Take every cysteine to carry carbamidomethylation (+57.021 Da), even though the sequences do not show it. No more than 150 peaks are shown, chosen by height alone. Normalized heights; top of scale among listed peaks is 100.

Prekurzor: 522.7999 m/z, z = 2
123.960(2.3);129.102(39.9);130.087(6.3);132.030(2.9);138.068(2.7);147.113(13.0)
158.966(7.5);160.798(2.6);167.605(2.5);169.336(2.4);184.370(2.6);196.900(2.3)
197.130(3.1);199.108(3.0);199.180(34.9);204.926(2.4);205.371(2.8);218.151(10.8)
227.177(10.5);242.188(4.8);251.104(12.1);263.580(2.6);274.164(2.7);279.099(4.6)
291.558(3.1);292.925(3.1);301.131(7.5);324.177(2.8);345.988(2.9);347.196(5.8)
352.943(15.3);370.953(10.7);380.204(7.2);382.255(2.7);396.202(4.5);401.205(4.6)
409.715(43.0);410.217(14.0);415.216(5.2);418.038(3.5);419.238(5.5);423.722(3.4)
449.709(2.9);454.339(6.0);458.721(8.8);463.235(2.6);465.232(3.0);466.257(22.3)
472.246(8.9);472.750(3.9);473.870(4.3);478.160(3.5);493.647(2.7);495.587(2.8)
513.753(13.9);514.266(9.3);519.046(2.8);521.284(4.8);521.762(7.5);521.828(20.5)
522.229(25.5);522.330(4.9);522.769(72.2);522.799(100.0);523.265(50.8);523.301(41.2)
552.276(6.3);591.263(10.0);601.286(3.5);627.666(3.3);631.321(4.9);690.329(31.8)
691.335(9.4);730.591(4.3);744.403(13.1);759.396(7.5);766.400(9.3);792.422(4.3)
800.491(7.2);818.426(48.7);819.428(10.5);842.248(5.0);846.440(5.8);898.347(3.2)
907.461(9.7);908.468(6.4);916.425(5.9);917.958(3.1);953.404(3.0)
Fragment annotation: y1+ +K = 147.11 | y2+ +A = 218.15 | y3+ +E = 347.20 | y5+ +ED = 591.26 | y6+ +V = 690.33 | y7+ +K = 818.43 | y7++ = 409.72 | y8++ +L = 466.26 | b2+ +LL = 227.18 | b4+ +KV = 454.34 | y1-H2O+ = 129.10 | y1-NH3+ = 130.09 | y7-NH3++ = 401.21 | a2+ = 199.18 | parent++ = 522.80 | internal LK = 242.19 | y7++ 13C = 410.22 | parent++ 13C = 523.30 | y6+ 13C = 691.34 | y7+ 13C = 819.43
Possible peptides:
#1 LLKVEDEAK: 99%
Modifications: none
Chemical formula: C46H81N11O16
Theoretical neutral mass: 1043.5863 Da
Precursor mass error: -1.0 ppm
Matched intensity: 48%
Bond coverage: 7 of 8
Protein match: U2 snRNP component prp10 (prp10, Q10178)
Residues: 379-387

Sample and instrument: Source organism: Schizosaccharomyces pombe. Sample details: strain: h- cwf28-TAP::KanMX4; genotype: Cwf28 C-terminally TAP-tagged; material: tandem affinity purification eluate from cells; treatment: bait: Cwf28-TAP; medium: YE + 5S, 32 °C; extract: tandem affinity purification, tryptic digest. The protease used was trypsin. Spectra from LTQ Orbitrap Elite, fragmentation method HCD.